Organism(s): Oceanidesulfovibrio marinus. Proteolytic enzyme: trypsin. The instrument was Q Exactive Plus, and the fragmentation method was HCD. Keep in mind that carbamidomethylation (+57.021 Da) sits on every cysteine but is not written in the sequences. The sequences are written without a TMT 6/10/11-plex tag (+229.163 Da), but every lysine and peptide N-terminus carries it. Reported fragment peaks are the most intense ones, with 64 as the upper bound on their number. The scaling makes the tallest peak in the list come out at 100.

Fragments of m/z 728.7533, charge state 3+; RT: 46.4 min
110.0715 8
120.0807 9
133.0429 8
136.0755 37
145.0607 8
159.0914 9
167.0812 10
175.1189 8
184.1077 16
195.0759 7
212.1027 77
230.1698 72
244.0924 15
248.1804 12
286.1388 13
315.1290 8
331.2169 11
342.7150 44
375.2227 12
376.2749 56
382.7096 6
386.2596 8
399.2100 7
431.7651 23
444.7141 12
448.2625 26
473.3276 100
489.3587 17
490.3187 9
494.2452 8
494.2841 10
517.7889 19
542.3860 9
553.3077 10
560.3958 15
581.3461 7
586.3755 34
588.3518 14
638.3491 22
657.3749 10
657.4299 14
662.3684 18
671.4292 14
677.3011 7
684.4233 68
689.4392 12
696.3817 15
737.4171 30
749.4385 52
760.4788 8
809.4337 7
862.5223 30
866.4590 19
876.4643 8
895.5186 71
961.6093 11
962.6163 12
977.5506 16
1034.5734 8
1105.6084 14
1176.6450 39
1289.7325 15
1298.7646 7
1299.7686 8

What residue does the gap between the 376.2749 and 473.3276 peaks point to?
Gap 97.0527: proline (P), residue mass 97.0528.

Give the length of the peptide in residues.
The peptide is 17 residues long.

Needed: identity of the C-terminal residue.
Residue: lysine (K).

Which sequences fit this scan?
1. SLGVYLN[Deamidated]GAAIPNPNPK [0.99]

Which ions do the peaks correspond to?
Imm-Y (136.0755), int(PN-CO) (184.1077), int(PN) (212.1027), intact tag (230.1698), int(N[Deamidated]GA) (244.0924), int(LN[Deamidated]G) (286.1388), int(N[Deamidated]GAA) (315.1290), y4 2+ (342.7150), y1 (376.2749), y6 2+ (448.2625), y2 (473.3276), b4 (586.3755), y4 (684.4233), b5 (749.4385), b6 (862.5223), y6 (895.5186), b7 (977.5506), b8 (1034.5734), b9 (1105.6084), b10 (1176.6450), b11 (1289.7325)

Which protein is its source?
Glycogen debranching enzyme GlgX (glgX, A0A6P1ZEC9), residues 614 to 630.

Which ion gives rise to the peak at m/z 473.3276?
That peak, m/z 473.3276, is y2: the last 2 residues (PK), charge 1+.

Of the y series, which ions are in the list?
y1, y2, y4 and y6.